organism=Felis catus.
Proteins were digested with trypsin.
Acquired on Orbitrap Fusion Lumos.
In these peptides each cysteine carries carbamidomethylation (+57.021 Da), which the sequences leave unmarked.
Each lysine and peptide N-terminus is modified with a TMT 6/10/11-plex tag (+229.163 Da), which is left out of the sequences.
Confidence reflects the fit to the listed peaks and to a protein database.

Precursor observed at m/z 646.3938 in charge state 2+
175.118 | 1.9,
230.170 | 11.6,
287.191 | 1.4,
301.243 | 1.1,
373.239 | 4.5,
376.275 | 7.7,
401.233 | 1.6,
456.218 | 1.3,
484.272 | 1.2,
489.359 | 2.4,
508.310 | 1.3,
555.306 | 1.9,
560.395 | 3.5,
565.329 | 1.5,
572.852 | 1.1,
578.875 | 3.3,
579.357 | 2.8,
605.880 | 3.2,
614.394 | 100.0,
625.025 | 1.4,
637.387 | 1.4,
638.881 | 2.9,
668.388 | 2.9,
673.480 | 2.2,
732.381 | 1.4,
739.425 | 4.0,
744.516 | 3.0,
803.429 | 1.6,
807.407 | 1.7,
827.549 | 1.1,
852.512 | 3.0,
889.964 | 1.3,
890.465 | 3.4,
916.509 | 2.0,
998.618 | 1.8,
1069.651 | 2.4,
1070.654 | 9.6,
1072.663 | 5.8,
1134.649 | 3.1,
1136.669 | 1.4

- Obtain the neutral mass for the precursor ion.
  Subtract 1.00728 from the m/z and multiply the result by 2: 1290.773 Da.

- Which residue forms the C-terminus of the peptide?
  Lysine, i.e. K.

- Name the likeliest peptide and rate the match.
  GNM[+15.9949]ALAIK
How sure: confident, 99%

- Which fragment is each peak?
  [(614.39, "precursor-CH4SO^2"), (230.17, "intact tag"), (376.28, "y(1)"), (373.24, "a(2)"), (739.43, "b(6)-CH4SO"), (560.40, "y(3)"), (852.51, "b(7)-CH4SO"), (744.52, "y(5)"), (668.39, "b(5)-CH4SO"), (489.36, "y(2)"), (673.48, "y(4)"), (916.51, "b(7)"), (555.31, "b(4)-CH4SO"), (803.43, "b(6)"), (401.23, "b(2)"), (287.19, "b(1)"), (637.39, "precursor-H2O^2"), (484.27, "b(3)-CH4SO"), (827.55, "y(6)-CH4SO")]